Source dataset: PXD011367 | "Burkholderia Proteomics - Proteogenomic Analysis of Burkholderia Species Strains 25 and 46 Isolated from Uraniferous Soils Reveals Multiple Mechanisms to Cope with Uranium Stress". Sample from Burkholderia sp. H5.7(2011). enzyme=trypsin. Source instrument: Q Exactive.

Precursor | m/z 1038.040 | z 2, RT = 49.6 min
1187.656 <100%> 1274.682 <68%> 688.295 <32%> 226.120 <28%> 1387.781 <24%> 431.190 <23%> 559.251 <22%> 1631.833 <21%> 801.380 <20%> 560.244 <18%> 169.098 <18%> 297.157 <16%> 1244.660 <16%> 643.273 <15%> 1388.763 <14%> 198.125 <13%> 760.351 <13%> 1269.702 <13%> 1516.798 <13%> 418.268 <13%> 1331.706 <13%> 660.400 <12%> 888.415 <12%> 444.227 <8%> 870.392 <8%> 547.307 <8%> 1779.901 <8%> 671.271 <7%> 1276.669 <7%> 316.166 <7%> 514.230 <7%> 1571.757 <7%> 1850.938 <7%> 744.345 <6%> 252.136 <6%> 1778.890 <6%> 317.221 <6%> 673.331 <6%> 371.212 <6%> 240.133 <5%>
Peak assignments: int. PA = 169.10 | a2+ = 198.13 | b2+ = 226.12 | b3+ = 297.16 | int. PAF = 316.17 | y3+ = 317.22 | y4+ = 418.27 | b4+ = 444.23 | y5+ = 547.31 | b5+ = 559.25 | y6+ = 660.40 | b6+ = 688.30 | b7+ = 801.38 | b8-H2O+ = 870.39 | b8+ = 888.42 | y11+ = 1187.66 | y12+ = 1274.68 | y13+ = 1387.78 | y14+ = 1516.80 | y15+ = 1631.83 | y16+ = 1778.89 | y16+ iso1 = 1779.90
Peptide call: (cam)-APAFDELSPSTELLETGIK (tentative)
Precursor neutral mass: 2074.065 Da